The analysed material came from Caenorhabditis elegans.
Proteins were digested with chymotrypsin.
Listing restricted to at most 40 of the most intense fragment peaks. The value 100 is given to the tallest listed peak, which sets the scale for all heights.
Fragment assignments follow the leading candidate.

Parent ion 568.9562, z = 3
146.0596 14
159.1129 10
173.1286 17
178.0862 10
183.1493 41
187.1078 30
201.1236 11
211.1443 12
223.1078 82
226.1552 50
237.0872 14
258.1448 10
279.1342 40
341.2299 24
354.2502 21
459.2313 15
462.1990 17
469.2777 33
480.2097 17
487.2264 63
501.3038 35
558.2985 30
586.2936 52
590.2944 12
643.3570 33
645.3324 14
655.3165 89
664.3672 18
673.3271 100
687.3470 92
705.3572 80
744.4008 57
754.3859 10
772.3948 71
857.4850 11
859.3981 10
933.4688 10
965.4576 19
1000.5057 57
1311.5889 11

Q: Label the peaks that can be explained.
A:
ion	m/z
y1	237.0872
y3	480.2097
y5	705.3572
y7	933.4688
b5	487.2264
b6	586.2936
b7	673.3271
b8	772.3948
b10	1000.5057
y3-H2O	462.1990
y4-H2O	590.2944
y5-H2O	687.3470
b7-H2O	655.3165
b8-H2O	754.3859
a5	459.2313
a6	558.2985
a7	645.3324
a8	744.4008
internal VS-CO	159.1129
internal VS	187.1078
internal PK	226.1552
internal SAV	258.1448
internal PKK	354.2502
internal DPKK	469.2777

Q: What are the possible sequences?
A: RDGSAVSVIDPKKDW[+31.9898] (very likely, 90%)

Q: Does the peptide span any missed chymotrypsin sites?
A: Count: 0.